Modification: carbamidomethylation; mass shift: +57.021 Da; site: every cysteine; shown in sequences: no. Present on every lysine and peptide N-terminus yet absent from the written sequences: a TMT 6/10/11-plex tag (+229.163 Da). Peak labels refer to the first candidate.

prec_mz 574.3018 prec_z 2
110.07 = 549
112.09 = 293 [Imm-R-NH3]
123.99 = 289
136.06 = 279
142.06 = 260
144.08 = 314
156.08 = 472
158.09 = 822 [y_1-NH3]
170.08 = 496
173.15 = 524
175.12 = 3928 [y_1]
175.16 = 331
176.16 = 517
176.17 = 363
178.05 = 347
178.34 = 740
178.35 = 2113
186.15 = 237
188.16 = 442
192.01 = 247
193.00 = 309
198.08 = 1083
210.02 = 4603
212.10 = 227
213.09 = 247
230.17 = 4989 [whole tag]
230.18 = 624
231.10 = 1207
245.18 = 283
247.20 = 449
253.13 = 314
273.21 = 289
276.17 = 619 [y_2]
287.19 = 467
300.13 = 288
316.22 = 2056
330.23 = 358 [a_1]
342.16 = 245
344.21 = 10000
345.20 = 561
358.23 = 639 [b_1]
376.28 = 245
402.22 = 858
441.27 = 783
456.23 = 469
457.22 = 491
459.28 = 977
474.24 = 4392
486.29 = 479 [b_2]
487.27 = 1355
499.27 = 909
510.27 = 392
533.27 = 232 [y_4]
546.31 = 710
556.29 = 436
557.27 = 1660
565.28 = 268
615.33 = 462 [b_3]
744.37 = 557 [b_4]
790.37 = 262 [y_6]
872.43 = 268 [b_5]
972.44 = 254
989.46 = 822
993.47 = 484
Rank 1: QQEEQTR
Confidence: good
Modified residues: only the fixed ones | Formula: C43[13C]4H79N14[15N]O18 | Precursor mass error: +5.1 ppm | Share of listed intensity explained: 23% | Bonds covered: 6 of 6 | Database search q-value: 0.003 | From protein: Centrosomal protein of 55 kDa (CEP55, Q53EZ4) | Residues: 342-348 | Protein's organism: Homo sapiens | Order taken from the database: none

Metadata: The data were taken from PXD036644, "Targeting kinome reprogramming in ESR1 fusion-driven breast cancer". The study covers Homo sapiens and Mus musculus. Sample details: material: patient-derived xenograft tumor; clinical group: ER-positive breast cancer; fraction: 04. The enzyme used for digestion was trypsin. Instrument used: LTQ Orbitrap. Fragmentation used: HCD.